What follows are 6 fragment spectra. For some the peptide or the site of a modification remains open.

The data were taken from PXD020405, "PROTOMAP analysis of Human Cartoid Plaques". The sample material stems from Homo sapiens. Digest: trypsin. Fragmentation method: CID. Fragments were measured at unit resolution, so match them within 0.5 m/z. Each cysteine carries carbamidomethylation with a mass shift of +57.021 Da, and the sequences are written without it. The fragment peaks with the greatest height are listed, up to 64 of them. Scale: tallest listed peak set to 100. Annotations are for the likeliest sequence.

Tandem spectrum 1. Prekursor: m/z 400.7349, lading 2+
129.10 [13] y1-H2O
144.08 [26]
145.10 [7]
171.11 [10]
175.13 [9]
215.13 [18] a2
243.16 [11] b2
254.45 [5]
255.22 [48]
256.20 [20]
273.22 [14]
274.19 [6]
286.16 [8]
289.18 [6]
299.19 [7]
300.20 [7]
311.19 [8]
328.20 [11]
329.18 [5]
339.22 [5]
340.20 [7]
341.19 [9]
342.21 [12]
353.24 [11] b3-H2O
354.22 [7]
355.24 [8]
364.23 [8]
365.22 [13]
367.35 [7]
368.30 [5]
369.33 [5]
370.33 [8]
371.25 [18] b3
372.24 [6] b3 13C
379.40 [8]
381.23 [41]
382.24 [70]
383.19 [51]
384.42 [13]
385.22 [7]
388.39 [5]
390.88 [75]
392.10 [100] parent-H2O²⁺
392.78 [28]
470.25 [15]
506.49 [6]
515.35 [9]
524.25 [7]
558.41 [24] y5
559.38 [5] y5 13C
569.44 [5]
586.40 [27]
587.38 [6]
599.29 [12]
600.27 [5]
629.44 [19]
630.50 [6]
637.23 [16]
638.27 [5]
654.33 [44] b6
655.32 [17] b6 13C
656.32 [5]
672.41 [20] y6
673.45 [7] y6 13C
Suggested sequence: KNKDAPK, low, 55%

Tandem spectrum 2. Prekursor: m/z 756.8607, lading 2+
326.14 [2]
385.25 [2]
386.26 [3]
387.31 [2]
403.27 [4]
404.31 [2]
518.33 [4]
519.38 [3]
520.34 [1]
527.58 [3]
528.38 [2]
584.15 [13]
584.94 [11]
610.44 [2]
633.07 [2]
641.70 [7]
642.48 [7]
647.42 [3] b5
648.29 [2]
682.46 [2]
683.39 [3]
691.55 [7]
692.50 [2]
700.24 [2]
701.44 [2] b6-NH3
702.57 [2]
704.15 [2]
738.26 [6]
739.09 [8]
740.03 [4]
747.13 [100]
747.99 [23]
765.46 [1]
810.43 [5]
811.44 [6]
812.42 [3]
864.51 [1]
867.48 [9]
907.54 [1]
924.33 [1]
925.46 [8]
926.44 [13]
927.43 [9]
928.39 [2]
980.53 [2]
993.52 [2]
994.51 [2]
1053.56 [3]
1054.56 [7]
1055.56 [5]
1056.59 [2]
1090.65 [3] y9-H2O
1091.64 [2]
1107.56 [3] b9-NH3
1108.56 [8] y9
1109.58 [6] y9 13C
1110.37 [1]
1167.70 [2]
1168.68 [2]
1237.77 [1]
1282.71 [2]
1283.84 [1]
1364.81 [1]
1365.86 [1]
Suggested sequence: QEM[Oxidation]ELAM[Oxidation]KMLEK, high, 90%
Modifications: oxidation on M3 and oxidation on M7; Precursor error: +2.3 ppm; Residues whose order the peaks leave open: Q1-M3, E4-L5, A6-K12

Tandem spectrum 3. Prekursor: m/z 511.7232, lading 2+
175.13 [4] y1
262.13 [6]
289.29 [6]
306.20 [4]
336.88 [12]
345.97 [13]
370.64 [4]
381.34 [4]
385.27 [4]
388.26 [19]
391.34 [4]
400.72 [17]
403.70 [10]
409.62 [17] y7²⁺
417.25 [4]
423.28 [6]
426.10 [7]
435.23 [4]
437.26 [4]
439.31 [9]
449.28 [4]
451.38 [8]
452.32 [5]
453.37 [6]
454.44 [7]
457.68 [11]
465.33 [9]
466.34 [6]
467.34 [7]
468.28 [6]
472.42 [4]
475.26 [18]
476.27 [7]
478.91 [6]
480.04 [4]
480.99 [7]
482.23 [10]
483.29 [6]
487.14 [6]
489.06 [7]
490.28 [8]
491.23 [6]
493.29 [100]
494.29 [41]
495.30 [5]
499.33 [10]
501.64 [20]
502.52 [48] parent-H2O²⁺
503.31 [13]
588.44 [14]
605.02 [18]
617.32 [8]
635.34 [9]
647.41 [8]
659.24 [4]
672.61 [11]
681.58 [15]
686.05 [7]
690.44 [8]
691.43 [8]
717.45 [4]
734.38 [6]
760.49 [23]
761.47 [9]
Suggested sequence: M[Oxidation]GGLEPCSR, low, 60%

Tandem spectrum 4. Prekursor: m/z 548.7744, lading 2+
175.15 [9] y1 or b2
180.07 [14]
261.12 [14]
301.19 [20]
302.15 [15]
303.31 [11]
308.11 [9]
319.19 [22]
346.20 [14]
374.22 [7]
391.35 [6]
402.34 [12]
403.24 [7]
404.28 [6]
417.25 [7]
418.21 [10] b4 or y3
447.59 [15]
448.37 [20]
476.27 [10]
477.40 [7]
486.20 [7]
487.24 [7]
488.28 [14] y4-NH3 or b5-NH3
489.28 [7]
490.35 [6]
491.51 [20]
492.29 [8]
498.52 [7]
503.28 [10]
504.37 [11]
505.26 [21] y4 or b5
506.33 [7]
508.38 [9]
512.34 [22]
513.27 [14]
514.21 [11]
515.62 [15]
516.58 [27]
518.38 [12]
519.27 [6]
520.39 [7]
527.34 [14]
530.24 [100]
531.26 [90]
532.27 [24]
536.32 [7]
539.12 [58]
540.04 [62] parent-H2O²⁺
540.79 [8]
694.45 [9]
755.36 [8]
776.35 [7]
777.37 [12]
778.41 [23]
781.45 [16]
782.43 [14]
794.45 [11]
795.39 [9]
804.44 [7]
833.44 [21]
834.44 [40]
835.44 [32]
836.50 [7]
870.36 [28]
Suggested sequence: SSSRSSSRSR, low, 55% or PYIFSDAQR, very low, 10%
More than one peptide fits the precursor and some of the fragments.

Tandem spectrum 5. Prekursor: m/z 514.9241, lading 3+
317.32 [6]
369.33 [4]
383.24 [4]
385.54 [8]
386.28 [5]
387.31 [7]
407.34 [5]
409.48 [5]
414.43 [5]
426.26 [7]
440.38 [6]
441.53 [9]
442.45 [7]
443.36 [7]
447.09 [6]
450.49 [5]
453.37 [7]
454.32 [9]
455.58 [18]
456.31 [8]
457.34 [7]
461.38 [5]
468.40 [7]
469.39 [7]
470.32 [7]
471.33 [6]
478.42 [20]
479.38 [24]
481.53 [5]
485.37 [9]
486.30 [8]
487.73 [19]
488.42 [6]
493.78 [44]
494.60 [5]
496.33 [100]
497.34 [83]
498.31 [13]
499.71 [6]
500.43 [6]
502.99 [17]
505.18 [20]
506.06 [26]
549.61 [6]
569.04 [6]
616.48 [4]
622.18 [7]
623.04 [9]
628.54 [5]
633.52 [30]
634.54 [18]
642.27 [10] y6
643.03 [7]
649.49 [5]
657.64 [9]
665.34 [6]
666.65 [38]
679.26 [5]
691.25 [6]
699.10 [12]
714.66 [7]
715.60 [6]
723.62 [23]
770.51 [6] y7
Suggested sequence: EAPEAQM[Oxidation]QGSLLPR, low, 60%

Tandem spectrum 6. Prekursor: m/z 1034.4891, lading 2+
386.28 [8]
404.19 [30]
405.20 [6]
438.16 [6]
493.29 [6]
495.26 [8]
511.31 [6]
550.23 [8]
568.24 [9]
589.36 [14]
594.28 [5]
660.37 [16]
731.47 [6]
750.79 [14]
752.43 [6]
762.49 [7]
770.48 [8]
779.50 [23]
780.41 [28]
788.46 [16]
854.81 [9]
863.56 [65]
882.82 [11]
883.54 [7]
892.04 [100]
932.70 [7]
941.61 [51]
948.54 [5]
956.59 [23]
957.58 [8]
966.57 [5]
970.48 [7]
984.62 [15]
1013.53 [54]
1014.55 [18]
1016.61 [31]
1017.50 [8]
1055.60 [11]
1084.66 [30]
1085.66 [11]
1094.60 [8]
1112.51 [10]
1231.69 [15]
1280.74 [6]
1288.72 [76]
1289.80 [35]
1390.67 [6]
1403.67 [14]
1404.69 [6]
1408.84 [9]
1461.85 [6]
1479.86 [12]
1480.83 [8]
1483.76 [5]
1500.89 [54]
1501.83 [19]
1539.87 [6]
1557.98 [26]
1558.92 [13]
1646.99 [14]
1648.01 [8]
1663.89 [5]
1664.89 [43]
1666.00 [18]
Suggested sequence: not identified